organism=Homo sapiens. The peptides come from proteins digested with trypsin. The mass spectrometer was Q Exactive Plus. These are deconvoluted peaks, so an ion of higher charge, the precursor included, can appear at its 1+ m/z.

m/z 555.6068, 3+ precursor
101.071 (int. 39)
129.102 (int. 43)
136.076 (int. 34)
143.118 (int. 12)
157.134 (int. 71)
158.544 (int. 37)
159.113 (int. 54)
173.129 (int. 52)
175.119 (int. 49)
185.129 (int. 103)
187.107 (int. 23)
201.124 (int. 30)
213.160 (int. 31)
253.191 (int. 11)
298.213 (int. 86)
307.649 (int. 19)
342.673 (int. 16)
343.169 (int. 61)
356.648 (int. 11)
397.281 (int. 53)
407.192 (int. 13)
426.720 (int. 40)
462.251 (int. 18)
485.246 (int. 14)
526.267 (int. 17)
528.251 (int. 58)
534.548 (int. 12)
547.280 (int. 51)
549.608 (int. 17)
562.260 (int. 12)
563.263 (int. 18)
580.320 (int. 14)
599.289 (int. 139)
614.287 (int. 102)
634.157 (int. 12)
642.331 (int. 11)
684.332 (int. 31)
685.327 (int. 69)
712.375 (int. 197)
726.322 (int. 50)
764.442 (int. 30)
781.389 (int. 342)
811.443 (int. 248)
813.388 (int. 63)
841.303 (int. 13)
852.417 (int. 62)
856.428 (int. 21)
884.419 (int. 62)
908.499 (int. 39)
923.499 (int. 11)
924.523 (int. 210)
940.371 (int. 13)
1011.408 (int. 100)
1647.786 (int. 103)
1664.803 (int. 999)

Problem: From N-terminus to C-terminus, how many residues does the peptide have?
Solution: It has 13 residues.

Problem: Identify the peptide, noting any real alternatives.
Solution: RAEQEAQAPHWWR (99%)

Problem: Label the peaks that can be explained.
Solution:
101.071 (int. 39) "imm(Q)"
129.102 (int. 43) "n/a"
136.076 (int. 34) "n/a"
143.118 (int. 12) "n/a"
157.134 (int. 71) "n/a"
158.544 (int. 37) "n/a"
159.113 (int. 54) "n/a"
173.129 (int. 52) "n/a"
175.119 (int. 49) "y1+"
185.129 (int. 103) "n/a"
187.107 (int. 23) "n/a"
201.124 (int. 30) "n/a"
213.160 (int. 31) "n/a"
253.191 (int. 11) "n/a"
298.213 (int. 86) "n/a"
307.649 (int. 19) "b5++"
342.673 (int. 16) "y4++"
343.169 (int. 61) "b6++"
356.648 (int. 11) "n/a"
397.281 (int. 53) "n/a"
407.192 (int. 13) "b7++"
426.720 (int. 40) "y6++"
462.251 (int. 18) "n/a"
485.246 (int. 14) "b4+"
526.267 (int. 17) "y8++"
528.251 (int. 58) "n/a"
534.548 (int. 12) "n/a"
547.280 (int. 51) "y3+"
549.608 (int. 17) "p-H2O+++"
562.260 (int. 12) "n/a"
563.263 (int. 18) "n/a"
580.320 (int. 14) "n/a"
599.289 (int. 139) "n/a"
614.287 (int. 102) "b5+"
634.157 (int. 12) "n/a"
642.331 (int. 11) "n/a"
684.332 (int. 31) "y4+"
685.327 (int. 69) "b6+"
712.375 (int. 197) "n/a"
726.322 (int. 50) "n/a"
764.442 (int. 30) "n/a"
781.389 (int. 342) "y5+"
811.443 (int. 248) "n/a"
813.388 (int. 63) "b7+"
841.303 (int. 13) "n/a"
852.417 (int. 62) "y6+"
856.428 (int. 21) "a8+"
884.419 (int. 62) "b8+"
908.499 (int. 39) "n/a"
923.499 (int. 11) "n/a"
924.523 (int. 210) "n/a"
940.371 (int. 13) "n/a"
1011.408 (int. 100) "n/a"
1647.786 (int. 103) "n/a"
1664.803 (int. 999) "p+"